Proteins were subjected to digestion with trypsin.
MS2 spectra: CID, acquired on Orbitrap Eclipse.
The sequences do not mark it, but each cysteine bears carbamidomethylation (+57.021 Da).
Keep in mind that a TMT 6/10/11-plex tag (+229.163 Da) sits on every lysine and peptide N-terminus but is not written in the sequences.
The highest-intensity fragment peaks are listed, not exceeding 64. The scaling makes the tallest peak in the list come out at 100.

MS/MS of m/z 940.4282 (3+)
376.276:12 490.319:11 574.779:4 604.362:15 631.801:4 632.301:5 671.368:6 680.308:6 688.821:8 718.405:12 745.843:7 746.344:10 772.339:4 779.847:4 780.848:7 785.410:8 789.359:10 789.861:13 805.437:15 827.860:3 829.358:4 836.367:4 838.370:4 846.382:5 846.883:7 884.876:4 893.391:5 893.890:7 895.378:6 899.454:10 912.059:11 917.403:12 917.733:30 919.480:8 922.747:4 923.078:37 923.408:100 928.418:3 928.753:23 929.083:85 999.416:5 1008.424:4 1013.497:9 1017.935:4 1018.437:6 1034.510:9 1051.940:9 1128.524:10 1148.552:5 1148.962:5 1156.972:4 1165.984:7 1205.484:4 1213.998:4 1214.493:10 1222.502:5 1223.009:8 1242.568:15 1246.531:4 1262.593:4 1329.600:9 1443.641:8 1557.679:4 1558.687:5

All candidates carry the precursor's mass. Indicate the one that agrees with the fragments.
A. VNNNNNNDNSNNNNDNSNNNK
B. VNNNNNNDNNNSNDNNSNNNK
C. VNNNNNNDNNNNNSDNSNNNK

Pick A, VNNNNNNDNSNNNNDNSNNNK.

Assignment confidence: 0.99
What each peak is:
376.276,y1+
490.319,y2+
604.362,y3+
718.405,y4+
805.437,y5+
919.480,y6+
1034.510,y7+
1148.552,y8+
574.779,y8++
1262.593,y9+
631.801,y9++
688.821,y10++
745.843,y11++
789.359,y12++
846.382,y13++
1017.935,y16++
671.368,b4+
785.410,b5+
899.454,b6+
1013.497,b7+
1128.524,b8+
1242.568,b9+
1329.600,b10+
1443.641,b11+
1557.679,b12+
680.308,y10-NH3++
780.848,y12-NH3++
895.378,y14-NH3++
632.301,y9++ isotope
746.344,y11++ isotope
789.861,y12++ isotope
846.883,y13++ isotope
1018.437,y16++ isotope
1558.687,b12+ isotope